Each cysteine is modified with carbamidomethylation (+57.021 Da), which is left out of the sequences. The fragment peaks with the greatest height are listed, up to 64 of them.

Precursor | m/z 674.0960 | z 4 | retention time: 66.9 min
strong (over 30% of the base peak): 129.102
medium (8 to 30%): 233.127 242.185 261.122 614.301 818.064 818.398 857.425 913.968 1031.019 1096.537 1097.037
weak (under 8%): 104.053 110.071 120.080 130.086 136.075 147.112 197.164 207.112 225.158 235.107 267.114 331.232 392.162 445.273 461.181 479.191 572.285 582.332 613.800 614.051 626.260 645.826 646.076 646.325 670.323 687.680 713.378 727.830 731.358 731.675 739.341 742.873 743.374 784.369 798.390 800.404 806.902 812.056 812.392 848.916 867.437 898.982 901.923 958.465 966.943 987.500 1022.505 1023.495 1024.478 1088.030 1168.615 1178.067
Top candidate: LKPYMSFLTQCRPLSASMHNAIK, probability 99%
PTMs: only the fixed ones
Chemical formula: C119H193N33O32S3
Explained intensity: 81%
Source protein: Translation initiation factor eIF2B subunit delta (EIF2B4, Q9UI10)
Location: 256-278
Protein's organism: Homo sapiens
Measured neutral mass: 2692.355 Da
Assignments:
147.112 y1
331.232 y3
445.273 y4
582.332 y5
713.378 y6
800.404 y7
958.465 y9
1168.615 y11
742.873 y13++
806.902 y14++
857.425 y15++
913.968 y16++
987.500 y17++
1031.019 y18++
687.680 y18+++
1096.537 y19++
731.358 y19+++
1178.067 y20++
818.064 y21+++
613.800 y21++++
645.826 y22++++
242.185 b2
867.437 b7
812.056 b21+++
129.102 y1-H2O
130.086 y1-NH3
798.390 y14-NH3++
848.916 y15-NH3++
1022.505 y18-NH3++
1088.030 y19-NH3++
225.158 b2-NH3
392.162 internal PYM
479.191 internal PYMS
626.260 internal PYMSF
739.341 internal PYMSFL
104.053 M immonium
110.071 H immonium
120.080 F immonium
136.075 Y immonium
614.051 y21++++ isotope
614.301 y21++++ 2nd isotope
646.076 y22++++ isotope
646.325 y22++++ 2nd isotope
743.374 y13++ isotope
812.392 b21+++ isotope
818.398 y21+++ isotope
1097.037 y19++ isotope

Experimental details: The origin of the sample is Homo sapiens. Experimental condition: extract: whole proteome; method: triplex SILAC (light/medium/heavy), basic reversed-phase fractionation, Q Exactive; silac mix: light lenalidomide 1 uM, medium lenalidomide 10 uM, heavy DMSO; fraction: 24. enzyme=trypsin. Fragmented by HCD.